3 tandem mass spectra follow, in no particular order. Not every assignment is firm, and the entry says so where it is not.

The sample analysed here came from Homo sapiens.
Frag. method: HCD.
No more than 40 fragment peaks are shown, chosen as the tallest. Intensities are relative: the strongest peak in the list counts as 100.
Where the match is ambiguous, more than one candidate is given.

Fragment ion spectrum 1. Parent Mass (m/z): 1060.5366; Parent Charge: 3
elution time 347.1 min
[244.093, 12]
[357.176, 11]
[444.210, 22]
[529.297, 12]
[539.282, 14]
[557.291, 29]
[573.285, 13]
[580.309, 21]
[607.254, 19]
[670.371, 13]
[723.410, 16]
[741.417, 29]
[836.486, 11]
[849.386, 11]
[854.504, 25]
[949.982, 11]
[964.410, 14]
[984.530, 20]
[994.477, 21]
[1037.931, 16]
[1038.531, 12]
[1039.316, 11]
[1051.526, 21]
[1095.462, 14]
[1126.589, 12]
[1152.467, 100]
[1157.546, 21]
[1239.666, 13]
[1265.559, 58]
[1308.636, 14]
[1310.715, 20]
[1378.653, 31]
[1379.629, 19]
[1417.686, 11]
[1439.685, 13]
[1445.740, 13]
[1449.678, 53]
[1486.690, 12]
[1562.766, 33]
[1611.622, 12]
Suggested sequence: (+43.01)-QKILQDYKSLQDIIAILGMDELSEEDK picked at isotope +1
Reliability: 35%
Could also be: (+43.01)-QKILQ(+0.98)DYKSLQDIIAILGMDELSEEDK, 25%; (+43.01)-QKILQDYKSLQ(+0.98)DIIAILGMDELSEEDK, 25%; (+43.01)-Q(+0.98)KILQDYKSLQDIIAILGMDELSEEDK, 5%
Taxon: Homo sapiens
Annotation under the best match: y10 (1152.467) | y11 (1265.559) | y13 (1449.678) | y14 (1562.766) | y12 (1378.653) | internal SLQD (444.210) | y19-NH3++ (1051.526) | y5 (607.254) | y9 (1095.462) | y8 (964.410) | internal QD (244.093) | y7 (849.386) | internal LQD (357.176)

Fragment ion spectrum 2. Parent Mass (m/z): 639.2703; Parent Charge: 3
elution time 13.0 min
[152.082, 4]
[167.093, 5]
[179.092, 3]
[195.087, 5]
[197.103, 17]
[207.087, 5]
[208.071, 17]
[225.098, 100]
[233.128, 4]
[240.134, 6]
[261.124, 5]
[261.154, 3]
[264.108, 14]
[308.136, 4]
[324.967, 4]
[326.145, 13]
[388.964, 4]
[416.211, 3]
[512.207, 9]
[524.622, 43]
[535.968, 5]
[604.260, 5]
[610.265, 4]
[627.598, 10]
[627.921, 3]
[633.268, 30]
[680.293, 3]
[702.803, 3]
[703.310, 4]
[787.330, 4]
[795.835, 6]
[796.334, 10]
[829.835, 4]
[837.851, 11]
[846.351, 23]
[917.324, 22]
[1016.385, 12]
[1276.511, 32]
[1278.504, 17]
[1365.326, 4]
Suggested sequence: SHTGEKPYEC(+57.02)SQ(+0.98)C(+57.02)GKF
Reliability: 90%
Calculated monoisotopic mass: 1914.7876 Da
Taxon: Homo sapiens
Annotation: b2 (225.098) | b11 (1276.511) | prec-H2O+++ (633.268) | y14++ (846.351) | a2 (197.103) | b3 (326.145) | y8 (1016.385) | y14-NH3++ (837.851) | y13++ M+1 (796.334) | b5 (512.207) | y13++ (795.835) | internal PY (261.124) | b2-H2O (207.087) | y11++ M+1 (703.310) | internal PY-CO (233.128) | b3-H2O (308.136) | y13-NH3++ (787.330) | internal TGEK (416.211) | y11++ (702.803)

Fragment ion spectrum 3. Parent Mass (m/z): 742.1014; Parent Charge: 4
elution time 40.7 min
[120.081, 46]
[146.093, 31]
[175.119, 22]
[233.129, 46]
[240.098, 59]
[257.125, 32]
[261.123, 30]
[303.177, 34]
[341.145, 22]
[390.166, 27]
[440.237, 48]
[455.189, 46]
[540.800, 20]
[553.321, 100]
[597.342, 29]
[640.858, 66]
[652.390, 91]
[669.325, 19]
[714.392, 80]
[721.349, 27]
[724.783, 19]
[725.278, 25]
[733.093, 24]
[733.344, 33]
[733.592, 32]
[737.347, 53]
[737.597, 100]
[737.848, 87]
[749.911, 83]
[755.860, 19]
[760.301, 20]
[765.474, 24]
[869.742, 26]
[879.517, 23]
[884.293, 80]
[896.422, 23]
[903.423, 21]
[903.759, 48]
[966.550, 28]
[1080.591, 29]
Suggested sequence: (+42.01)-GEKPYEC(+57.02)SEC(+57.02)GKAFSLNSNLVLHQR
Reliability: 90%
Calculated monoisotopic mass: 2964.3858 Da
Taxon: Homo sapiens
Annotation: prec-H2O++++ (737.597) | y4 (553.321) | y5 (652.390) | prec-NH3++++ (737.848) | y13++ (749.911) | y12++ (714.392) | y11++ (640.858) | y3 (440.237) | internal PY-CO (233.129) | immonium F (120.081) | y2 (303.177) | internal PY (261.123) | y10++ (597.342) | y9 (1080.591) | y8 (966.550) | internal PYE (390.166) | y6 (765.474) | y7 (879.517) | y1 (175.119) | y9++ (540.800)